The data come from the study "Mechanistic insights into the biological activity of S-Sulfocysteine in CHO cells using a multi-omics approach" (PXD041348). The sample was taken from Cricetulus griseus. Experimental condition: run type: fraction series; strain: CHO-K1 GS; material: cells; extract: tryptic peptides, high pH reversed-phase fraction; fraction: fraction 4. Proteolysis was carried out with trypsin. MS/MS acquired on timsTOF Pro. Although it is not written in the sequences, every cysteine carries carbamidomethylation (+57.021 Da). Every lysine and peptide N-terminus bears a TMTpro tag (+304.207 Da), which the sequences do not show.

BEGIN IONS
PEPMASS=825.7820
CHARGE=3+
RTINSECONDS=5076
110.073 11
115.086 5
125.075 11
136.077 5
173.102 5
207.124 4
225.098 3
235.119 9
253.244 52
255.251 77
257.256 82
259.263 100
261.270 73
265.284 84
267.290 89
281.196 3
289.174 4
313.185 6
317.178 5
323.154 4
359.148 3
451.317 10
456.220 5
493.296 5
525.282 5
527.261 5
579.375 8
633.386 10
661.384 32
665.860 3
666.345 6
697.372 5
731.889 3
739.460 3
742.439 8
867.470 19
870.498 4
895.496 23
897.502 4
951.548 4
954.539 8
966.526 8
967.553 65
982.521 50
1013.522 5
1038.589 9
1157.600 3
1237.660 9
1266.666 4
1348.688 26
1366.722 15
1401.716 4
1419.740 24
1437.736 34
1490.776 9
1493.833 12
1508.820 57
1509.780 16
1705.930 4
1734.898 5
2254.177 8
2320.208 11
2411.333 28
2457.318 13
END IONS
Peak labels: immonium H at 110.073, immonium Y at 136.077, y1 at 451.317, int. PWTA at 456.220, b2 at 493.296, int. PWTAA at 527.261, y2 at 579.375, a4 at 633.386, b4 at 661.384, y3 at 742.439, y4 at 870.498, b6 at 895.496, y5 at 967.553, b7 at 982.521, y6 at 1038.589, b10-H2O at 1348.688, b10 at 1366.722, b11-H2O at 1419.740, b11 at 1437.736, b12-H2O at 1490.776, y10 at 1493.833
Putative peptide: STPAPHSPWTAAPQYQK
Estimated confidence: 99%
Share of listed intensity explained: 30%
Backbone bonds with an ion: 11 of 16
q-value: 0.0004
Neutral mass: 2474.324 Da
Cleavage: one end was not made by the enzyme
Stretches of unproven order: S1-T2, P3-A4, P5-H6, P8-T10